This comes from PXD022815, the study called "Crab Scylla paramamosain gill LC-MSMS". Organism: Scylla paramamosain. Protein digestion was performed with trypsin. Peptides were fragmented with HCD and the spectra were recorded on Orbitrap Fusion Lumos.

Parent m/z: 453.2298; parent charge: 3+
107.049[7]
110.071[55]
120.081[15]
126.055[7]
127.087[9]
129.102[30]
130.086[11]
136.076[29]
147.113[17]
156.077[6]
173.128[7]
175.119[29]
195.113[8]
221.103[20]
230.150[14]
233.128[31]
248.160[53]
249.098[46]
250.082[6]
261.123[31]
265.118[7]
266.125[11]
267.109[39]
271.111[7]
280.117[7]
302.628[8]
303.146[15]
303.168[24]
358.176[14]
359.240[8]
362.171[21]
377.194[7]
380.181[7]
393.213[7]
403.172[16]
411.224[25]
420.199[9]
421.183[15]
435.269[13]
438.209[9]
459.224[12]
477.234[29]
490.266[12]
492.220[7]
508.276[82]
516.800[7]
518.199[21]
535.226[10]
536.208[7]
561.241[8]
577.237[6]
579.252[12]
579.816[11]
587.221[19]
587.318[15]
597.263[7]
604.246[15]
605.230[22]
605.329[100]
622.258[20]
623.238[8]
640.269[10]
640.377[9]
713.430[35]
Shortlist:
1) EHK[+43.0058]DSLPPYTK (confidence 90%)
Modifications: carbamylation on K3
Formula: C60H92N16O20
Monoisotopic mass: 1356.6674 Da
Mass error: +0.1 ppm
Matched intensity: 65%
Measured neutral mass: 1356.668 Da
Ions assigned: 110.071: immonium H, 129.102: y1-H2O, 130.086: y1-NH3, 136.076: immonium Y, 147.113: y1, 195.113: int. PP, 230.150: y2-H2O, 233.128: int. PY-CO, 248.160: y2, 249.098: b2-H2O, 261.123: int. PY, 265.118: int. YT, 267.109: b2, 303.168: y5++, 358.176: int. PPY, 362.171: int. PYT, 393.213: y3-H2O, 411.224: y3, 420.199: b3-H2O, 421.183: b3-NH3, 438.209: b3, 459.224: int. PPYT, 490.266: y4-H2O, 508.276: y4, 535.226: b4-H2O, 536.208: b4-NH3, 587.318: y5-H2O, 605.329: y5, 622.258: b5-H2O, 623.238: b5-NH3, 640.269: b5